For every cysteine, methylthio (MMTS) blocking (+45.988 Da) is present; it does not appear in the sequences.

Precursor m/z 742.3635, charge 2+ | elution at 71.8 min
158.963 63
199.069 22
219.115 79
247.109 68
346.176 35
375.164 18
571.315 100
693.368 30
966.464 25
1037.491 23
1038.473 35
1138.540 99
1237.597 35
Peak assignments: 693.37 (y(6)), 966.46 (y(9) +TGD), 1037.49 (y(10) +A), 1138.54 (y(11) +T), 1237.60 (y(12) +V), 247.11 (b(2) +M[+15.9949]V), 346.18 (b(3) +V), 219.12 (a(2))
Putative peptide: M[+15.9949]VVTATGDNTFVGR
Probability: 90%
Formula: C62H102N18O22S
Error: -0.8 ppm
Intensity explained: 63%
Bonds covered: 5 of 13
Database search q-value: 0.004
Precursor neutral mass: 1482.712 Da
Specificity: one end was not made by the enzyme
Order taken from the database: M1-V2, T6-D8, N9-R14

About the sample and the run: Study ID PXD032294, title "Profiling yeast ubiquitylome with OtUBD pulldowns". Source species: Saccharomyces cerevisiae. The sample: material: whole cell lysate, affinity pulldown eluate; medium: YPD; time: mid-exponential phase. Proteins were cut into peptides with trypsin. Recorded on Q Exactive.